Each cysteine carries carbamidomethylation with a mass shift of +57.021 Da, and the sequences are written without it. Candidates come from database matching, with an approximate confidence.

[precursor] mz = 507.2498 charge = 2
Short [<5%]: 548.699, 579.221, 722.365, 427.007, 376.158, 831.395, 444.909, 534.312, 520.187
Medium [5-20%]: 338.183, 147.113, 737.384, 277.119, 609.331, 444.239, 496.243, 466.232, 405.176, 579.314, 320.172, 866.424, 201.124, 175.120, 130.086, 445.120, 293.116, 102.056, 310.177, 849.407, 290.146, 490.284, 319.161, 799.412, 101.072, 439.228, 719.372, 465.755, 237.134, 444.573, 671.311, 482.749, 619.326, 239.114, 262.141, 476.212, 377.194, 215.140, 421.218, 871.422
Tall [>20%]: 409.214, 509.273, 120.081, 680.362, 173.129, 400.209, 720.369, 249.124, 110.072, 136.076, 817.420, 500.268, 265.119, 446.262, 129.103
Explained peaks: y1 +K 147.113, y2 +Y 310.177, y4 +GE 496.243, y5 +L 609.331, y6 +Q 737.384, y7 +E 866.424, b2 +FE 277.119, b3 +Q 405.176, y1-H2O 129.103, y1-NH3 130.086, y6-H2O 719.372, y7-NH3 849.407, a2 249.124, immonium Q 101.072, immonium E 102.056, immonium F 120.081, immonium Y 136.076
Possible sequences:
- FEQLGEYK	0.99
Monoisotopic mass: 1012.4866 Da | Precursor error: -1.5 ppm | Share of listed intensity explained: 29% | Backbone bonds with an ion: 6 of 7 | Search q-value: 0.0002 | Taxon: Homo sapiens

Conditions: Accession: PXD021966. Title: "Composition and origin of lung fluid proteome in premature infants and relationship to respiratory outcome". Source organism: Homo sapiens. Recorded for this sample: material: tracheal aspirate; clinical group: intubated premature infant with lung injury. Protease for the digest: trypsin. Fragmentation: HCD; instrument: Q Exactive.